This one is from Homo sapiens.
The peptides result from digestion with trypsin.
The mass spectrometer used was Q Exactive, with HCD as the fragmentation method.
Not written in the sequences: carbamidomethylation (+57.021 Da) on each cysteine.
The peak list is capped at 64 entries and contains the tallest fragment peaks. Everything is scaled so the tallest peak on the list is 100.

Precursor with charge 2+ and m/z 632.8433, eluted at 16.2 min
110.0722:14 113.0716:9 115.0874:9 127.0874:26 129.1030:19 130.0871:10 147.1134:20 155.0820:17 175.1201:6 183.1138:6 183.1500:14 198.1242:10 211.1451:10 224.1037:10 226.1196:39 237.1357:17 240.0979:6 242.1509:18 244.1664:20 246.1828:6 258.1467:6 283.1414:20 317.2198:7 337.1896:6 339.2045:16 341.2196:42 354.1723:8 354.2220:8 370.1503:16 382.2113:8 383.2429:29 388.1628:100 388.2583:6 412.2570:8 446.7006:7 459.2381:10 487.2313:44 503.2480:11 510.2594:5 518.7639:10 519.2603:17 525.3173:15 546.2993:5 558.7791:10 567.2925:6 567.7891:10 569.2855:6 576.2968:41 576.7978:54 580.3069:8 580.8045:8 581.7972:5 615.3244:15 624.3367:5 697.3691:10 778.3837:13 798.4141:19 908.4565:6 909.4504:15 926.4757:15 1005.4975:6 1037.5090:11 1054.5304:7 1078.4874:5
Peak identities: {"147.1134": "y1", "317.2198": "y3", "388.2583": "y4", "525.3173": "y5", "697.3691": "y7", "798.4141": "y8", "926.4757": "y9", "1054.5304": "y10", "576.2968": "y11²⁺", "211.1451": "b2", "339.2045": "b3", "503.2480": "b10²⁺", "129.1030": "y1-H2O", "130.0871": "y1-NH3", "908.4565": "y9-H2O", "909.4504": "y9-NH3", "1037.5090": "y10-NH3", "518.7639": "y10-H2O²⁺", "519.2603": "y10-NH3²⁺", "567.2925": "y11-H2O²⁺", "567.7891": "y11-NH3²⁺", "183.1500": "a2", "242.1509": "internal AGI", "110.0722": "imm(H)", "576.7978": "y11²⁺ 13C"}
Suggested sequence: LPQQTGDHAGIK - high
Modifications: none
Theoretical neutral mass: 1263.6571 Da
Precursor error: +11.8 ppm
Share of listed intensity explained: 40%
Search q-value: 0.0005
Species: Homo sapiens
Order not shown by the fragments: G6-D7